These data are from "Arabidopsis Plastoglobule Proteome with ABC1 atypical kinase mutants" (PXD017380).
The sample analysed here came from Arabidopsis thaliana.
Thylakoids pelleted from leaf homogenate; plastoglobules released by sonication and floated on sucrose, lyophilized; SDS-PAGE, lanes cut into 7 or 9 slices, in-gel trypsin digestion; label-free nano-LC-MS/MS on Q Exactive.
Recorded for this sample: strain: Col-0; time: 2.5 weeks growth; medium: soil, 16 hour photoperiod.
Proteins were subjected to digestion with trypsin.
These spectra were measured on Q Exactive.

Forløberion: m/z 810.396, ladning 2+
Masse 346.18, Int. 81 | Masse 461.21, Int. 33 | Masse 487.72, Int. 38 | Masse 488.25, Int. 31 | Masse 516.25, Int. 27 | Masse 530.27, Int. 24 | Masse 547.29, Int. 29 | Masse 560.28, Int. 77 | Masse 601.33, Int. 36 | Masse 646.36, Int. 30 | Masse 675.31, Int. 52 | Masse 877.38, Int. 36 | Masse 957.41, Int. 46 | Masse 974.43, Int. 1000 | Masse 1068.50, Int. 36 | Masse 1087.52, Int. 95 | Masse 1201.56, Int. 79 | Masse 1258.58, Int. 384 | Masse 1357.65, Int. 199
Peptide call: VYVGNLPW[Oxidation]DVDNGR
Confidence: medium
Precursor neutral mass: 1618.777 Da
Peak annotations: 346.18 y3; 461.21 y4; 560.28 y5; 675.31 y6; 877.38 y7; 974.43 y8; 487.72 y8²⁺; 1087.52 y9; 1201.56 y10; 1258.58 y11; 1357.65 y12; 646.36 b6; 957.41 y8-NH3; 516.25 b5-NH3